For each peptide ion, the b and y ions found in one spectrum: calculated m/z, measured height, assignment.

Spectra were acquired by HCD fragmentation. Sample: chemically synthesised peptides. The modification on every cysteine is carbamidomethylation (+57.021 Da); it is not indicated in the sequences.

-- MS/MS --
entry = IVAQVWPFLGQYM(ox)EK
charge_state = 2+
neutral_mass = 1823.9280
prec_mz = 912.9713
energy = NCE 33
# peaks
147.113 [5] "y1"; 213.160 [66] "b2"; 276.155 [4] "y2"; 284.197 [21] "b3"; 412.255 [44] "b4"; 423.191 [12] "y3"
511.324 [20] "b5"; 564.773 [4] "y9^2"; 586.254 [18] "y4"; 657.813 [3] "y10^2"; 697.403 [7] "b6"; 707.347 [24] "y11^2"
714.313 [5] "y5"; 771.334 [30] "y6"; 794.456 [1] "b7"; 884.418 [17] "y7"; 1031.487 [11] "y8"; 1128.539 [100] "y9"
1314.619 [43] "y10"; 1413.687 [7] "y11"; 1549.787 [2] "b13"; 1612.783 [1] "y13"

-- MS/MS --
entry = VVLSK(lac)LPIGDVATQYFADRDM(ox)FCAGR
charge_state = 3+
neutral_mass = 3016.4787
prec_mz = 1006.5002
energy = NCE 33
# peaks
175.119 [32] "y1"; 199.144 [100] "b2"; 232.140 [5] "y2"; 300.192 [20] "b5^2"; 303.178 [8] "y3"; 312.228 [38] "b3"
399.260 [15] "b4"; 599.376 [31] "b5"; 712.460 [15] "b6"

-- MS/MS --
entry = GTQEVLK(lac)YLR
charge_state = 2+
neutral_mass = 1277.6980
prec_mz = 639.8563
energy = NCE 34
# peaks
159.076 [10] "b2"; 175.119 [44] "y1"; 287.135 [10] "b3"; 288.203 [17] "y2"; 382.737 [2] "y5^2"; 416.178 [15] "b4"
451.266 [35] "y3"; 515.246 [4] "b5"; 651.382 [61] "y4"; 764.466 [100] "y5"; 863.535 [71] "y6"; 992.578 [71] "y7"
1104.594 [8] "b9"; 1120.636 [15] "y8"

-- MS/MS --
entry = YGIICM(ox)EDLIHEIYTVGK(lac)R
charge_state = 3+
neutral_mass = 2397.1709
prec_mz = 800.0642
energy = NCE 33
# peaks
175.119 [29] "y1"; 221.092 [52] "b2"; 334.176 [55] "b3"; 375.235 [6] "y2"; 432.257 [27] "y3"; 447.260 [5] "b4"
531.325 [14] "y4"; 587.814 [24] "y9^2"; 632.373 [34] "y5"; 644.356 [4] "y10^2"; 700.898 [4] "y11^2"; 758.412 [5] "y12^2"
795.436 [59] "y6"; 822.933 [7] "y13^2"; 896.451 [18] "y14^2"; 908.520 [58] "y7"; 1037.563 [72] "y8"; 1174.621 [100] "y9"
1287.706 [30] "y10"; 1400.790 [7] "y11"; 1515.817 [5] "y12"; 1644.859 [6] "y13"

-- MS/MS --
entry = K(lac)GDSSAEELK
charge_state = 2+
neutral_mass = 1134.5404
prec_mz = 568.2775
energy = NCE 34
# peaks
147.113 [24] "y1"; 258.145 [23] "b2"; 260.197 [27] "y2"; 373.172 [30] "b3"; 389.239 [12] "y3"; 460.204 [6] "b4"
518.282 [10] "y4"; 547.236 [2] "b5"; 589.319 [12] "y5"; 618.273 [3] "b6"; 676.351 [19] "y6"; 747.316 [5] "b7"
763.383 [38] "y7"; 876.358 [7] "b8"; 878.410 [46] "y8"; 935.432 [100] "y9"; 989.442 [2] "b9"

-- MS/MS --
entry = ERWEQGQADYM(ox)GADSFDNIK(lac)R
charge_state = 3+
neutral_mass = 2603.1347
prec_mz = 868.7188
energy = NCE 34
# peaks
175.119 [100] "y1"; 375.235 [37] "y2"; 602.362 [13] "y4"; 632.273 [31] "b10^2"; 717.389 [9] "y5"; 951.489 [21] "y7"
1058.919 [8] "b18^2"; 1066.516 [19] "y8"; 1100.476 [18] "b9"; 1194.575 [50] "y10"; 1263.539 [65] "b10"

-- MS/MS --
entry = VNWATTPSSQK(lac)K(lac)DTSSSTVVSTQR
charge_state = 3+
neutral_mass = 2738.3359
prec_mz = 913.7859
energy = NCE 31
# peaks
175.119 [36] "y1"; 214.119 [30] "b2"; 303.178 [3] "y2"; 404.225 [18] "y3"; 471.235 [35] "b4"; 491.257 [94] "y4"
572.283 [20] "b5"; 590.326 [100] "y5"; 673.330 [4] "b6"; 689.394 [17] "y6"; 734.368 [3] "y13^2"; 770.383 [4] "b7"
790.442 [20] "y7"; 834.426 [16] "y14^2"; 857.415 [1] "b8"; 877.474 [29] "y8"; 898.455 [5] "y15^2"; 931.942 [4] "b16^2"
964.506 [33] "y9"; 1034.014 [17] "y18^2"; 1051.538 [36] "y10"; 1072.506 [7] "b10"; 1084.537 [8] "y19^2"; 1152.585 [23] "y11"
1267.612 [61] "y12"; 1467.729 [14] "y13"; 1667.845 [3] "y14"

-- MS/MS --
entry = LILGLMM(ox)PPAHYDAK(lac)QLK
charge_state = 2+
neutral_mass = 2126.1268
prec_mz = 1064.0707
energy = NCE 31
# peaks
147.113 [17] "y1"; 227.175 [24] "b2"; 260.197 [9] "y2"; 340.259 [3] "b3"; 388.255 [9] "y3"; 397.281 [29] "b4"
510.365 [17] "b5"; 573.301 [51] "y9^2"; 588.372 [4] "y4"; 641.405 [13] "b6"; 659.409 [17] "y5"; 670.354 [36] "y11^2"
677.357 [1] "b12^2"; 743.872 [9] "y12^2"; 770.389 [6] "b14^2"; 774.436 [7] "y6"; 788.441 [17] "b7"; 865.934 [6] "y14^2"
885.494 [2] "b8"; 934.476 [17] "b16^2"; 937.499 [9] "y7"; 950.987 [2] "y16^2"; 991.018 [28] "b17^2"; 1053.583 [3] "b10"
1074.558 [14] "y8"; 1145.595 [4] "y9"; 1190.642 [1] "b11"; 1242.648 [9] "y10"; 1339.700 [100] "y11"; 1468.733 [3] "b13"
1486.736 [12] "y12"; 1539.770 [1] "b14"; 1617.776 [10] "y13"; 1739.886 [1] "b15"; 1900.966 [1] "y16"

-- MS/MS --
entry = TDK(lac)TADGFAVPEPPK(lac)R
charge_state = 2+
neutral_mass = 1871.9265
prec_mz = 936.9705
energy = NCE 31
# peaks
175.119 [12] "y1"; 217.082 [4] "b2"; 375.235 [2] "y2"; 417.198 [16] "b3"; 472.288 [6] "y3"; 518.246 [3] "b4"
539.756 [1] "b10^2"; 569.341 [62] "y4"; 589.283 [2] "b5"; 698.383 [2] "y5"; 704.310 [5] "b6"; 728.875 [9] "y13^2"
749.857 [1] "b14^2"; 761.331 [3] "b7"; 795.436 [100] "y6"; 894.504 [12] "y7"; 908.400 [3] "b8"; 965.541 [16] "y8"
979.437 [6] "b9"; 1078.505 [4] "b10"; 1112.610 [7] "y9"; 1169.631 [13] "y10"; 1284.658 [12] "y11"; 1304.600 [1] "b12"
1355.695 [12] "y12"; 1456.743 [10] "y13"

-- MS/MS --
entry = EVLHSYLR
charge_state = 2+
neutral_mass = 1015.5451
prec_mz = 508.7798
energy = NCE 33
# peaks
175.119 [28] "y1"; 229.118 [29] "b2"; 288.203 [6] "y2"; 338.182 [80] "y5^2"; 394.724 [28] "y6^2"; 444.259 [5] "y7^2"
451.266 [21] "y3"; 479.261 [4] "b4"; 538.298 [100] "y4"; 566.293 [2] "b5"; 675.357 [70] "y5"; 729.357 [2] "b6"
788.441 [54] "y6"; 887.510 [1] "y7"

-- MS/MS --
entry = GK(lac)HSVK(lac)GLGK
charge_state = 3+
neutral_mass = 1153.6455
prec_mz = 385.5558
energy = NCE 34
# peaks
147.113 [33] "y1"; 159.113 [14] "y3^2"; 198.106 [5] "b3^2"; 204.134 [100] "y2"; 241.622 [3] "b4^2"; 258.145 [28] "b2"
287.682 [6] "y5^2"; 317.218 [20] "y3"; 374.240 [74] "y4"; 395.204 [33] "b3"; 449.261 [7] "y8^2"; 482.236 [41] "b4"
574.356 [35] "y5"; 581.304 [13] "b5"; 673.424 [4] "y6"; 760.456 [7] "y7"; 781.420 [4] "b6"; 838.442 [6] "b7"

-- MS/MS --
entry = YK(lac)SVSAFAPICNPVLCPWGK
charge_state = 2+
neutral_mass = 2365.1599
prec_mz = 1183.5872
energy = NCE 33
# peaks
147.113 [8] "y1"; 204.134 [21] "y2"; 364.187 [80] "b2"; 390.214 [22] "y3"; 451.219 [60] "b3"; 487.266 [100] "y4"
708.356 [6] "b6"; 926.462 [9] "b8"

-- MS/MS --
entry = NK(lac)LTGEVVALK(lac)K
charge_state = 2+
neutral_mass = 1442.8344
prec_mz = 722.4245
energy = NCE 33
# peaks
147.113 [14] "y1"; 315.166 [100] "b2"; 347.229 [31] "y2"; 428.250 [27] "b3"; 457.253 [2] "b8^2"; 460.313 [16] "y3"
529.298 [3] "b4"; 531.350 [24] "y4"; 630.419 [11] "y5"; 715.362 [1] "b6"; 729.487 [8] "y6"; 814.430 [2] "b7"
858.529 [3] "y7"; 915.551 [21] "y8"; 1016.599 [45] "y9"; 1129.683 [33] "y10"